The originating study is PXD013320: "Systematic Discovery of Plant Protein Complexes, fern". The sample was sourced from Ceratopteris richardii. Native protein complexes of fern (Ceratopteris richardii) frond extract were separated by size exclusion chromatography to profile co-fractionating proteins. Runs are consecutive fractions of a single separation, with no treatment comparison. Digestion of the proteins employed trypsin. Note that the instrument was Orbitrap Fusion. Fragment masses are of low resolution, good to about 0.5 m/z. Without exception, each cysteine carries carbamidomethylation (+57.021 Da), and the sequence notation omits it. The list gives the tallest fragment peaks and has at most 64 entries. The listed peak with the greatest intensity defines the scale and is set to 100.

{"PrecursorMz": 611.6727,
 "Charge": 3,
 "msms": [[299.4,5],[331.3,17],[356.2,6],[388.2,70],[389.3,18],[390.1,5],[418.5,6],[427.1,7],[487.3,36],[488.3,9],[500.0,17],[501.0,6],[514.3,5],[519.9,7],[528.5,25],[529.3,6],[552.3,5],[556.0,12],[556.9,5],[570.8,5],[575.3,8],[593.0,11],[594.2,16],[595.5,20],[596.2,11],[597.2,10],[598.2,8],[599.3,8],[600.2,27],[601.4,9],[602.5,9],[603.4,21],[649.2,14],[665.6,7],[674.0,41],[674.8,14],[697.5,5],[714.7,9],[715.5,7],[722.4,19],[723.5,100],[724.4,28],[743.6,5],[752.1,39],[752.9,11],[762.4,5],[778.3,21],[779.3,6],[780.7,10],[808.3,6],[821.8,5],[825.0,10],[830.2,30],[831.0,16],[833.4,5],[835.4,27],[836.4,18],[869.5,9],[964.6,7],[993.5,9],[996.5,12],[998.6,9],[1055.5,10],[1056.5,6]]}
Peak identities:
723.5,b13++
388.2,y4
674.0,b12++
752.1,b14++
487.3,y5
830.2,b16++
835.4,y8
528.5,b10++
778.3,y7
722.4,b7
836.4,y8 iso1
389.3,y4 iso1
331.3,y3
500.0,b9++
780.7,b15++
1055.5,b10
488.3,y5 iso1
869.5,b8
998.6,b9
427.1,b4
964.6,y9
1056.5,b10 iso1
779.3,y7 iso1
418.5,y8++
Potential peptides:
  ANLKPVVFEGYQVGGVR	very strong, 99%
PTMs: none; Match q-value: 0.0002; Species: Ceratopteris richardii; Order not fixed by the main ion series: A1-K4, P5-V7, Y11-Q12